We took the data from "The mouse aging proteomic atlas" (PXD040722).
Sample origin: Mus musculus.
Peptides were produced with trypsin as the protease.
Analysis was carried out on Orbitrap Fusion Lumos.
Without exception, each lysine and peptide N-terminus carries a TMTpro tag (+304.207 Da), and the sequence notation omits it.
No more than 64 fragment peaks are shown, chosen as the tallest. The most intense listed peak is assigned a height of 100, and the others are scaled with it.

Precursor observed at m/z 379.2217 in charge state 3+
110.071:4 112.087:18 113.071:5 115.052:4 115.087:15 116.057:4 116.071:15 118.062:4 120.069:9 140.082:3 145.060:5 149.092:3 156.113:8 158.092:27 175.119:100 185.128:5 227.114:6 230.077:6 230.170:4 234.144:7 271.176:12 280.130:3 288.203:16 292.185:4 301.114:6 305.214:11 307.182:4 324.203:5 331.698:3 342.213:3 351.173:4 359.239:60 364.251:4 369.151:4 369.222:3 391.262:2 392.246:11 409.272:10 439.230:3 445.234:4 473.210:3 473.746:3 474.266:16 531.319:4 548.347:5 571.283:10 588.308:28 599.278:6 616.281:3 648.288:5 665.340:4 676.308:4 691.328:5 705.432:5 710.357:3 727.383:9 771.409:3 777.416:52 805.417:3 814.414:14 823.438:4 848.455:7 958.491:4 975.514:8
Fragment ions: 175.119 y1 +R; 288.203 y2 +I; 359.239 y3 +A; 474.266 y4 +D; 588.308 y5 +N; 392.246 b1 +S; 548.347 b2 +R; 331.698 b3++ +N; 777.416 b4 +D; 848.455 b5 +A; 158.092 y1-NH3; 271.176 y2-NH3; 342.213 y3-NH3; 571.283 y5-NH3; 727.383 y6-NH3; 531.319 b2-NH3; 364.251 a1; 185.128 AI internal; 230.077 ND internal; 301.114 NDA internal; 112.087 immonium R-NH3; 305.214 whole tag
Match: SRNDAIR [tentative] / SRNDALR [tentative]